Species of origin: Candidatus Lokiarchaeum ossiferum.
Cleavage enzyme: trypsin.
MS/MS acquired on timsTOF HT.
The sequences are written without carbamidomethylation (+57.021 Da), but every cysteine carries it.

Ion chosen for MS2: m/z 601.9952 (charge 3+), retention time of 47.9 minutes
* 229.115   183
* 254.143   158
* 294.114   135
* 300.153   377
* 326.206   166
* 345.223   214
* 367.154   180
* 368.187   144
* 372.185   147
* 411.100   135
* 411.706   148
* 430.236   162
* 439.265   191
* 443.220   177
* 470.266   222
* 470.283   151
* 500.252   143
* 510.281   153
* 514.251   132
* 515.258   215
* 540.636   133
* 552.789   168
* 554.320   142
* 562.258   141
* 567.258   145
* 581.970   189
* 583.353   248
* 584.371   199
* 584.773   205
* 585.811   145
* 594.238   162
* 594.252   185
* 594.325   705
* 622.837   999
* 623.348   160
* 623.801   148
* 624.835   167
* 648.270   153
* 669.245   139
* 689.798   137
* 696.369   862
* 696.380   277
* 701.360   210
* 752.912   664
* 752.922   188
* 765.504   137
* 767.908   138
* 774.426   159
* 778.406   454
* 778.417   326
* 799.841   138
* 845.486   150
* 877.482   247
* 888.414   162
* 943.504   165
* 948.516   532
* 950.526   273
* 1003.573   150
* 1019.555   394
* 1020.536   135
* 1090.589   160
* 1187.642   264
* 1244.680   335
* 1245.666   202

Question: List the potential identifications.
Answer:
1) DAILFGPAAAVYENKPK (prob. 0.99)

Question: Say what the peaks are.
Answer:
300.153,b3
372.185,int(ENK)
430.236,y7-H2O(2+)
510.281,y9(2+)
585.811,y11-NH3(2+)
594.325,y11(2+)
622.837,y12(2+)
696.369,y13(2+)
752.912,y14(2+)
778.406,y6
877.482,y7
948.516,y8
1019.555,y9
1090.589,y10
1187.642,y11
1244.680,y12

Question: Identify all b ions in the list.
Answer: b3.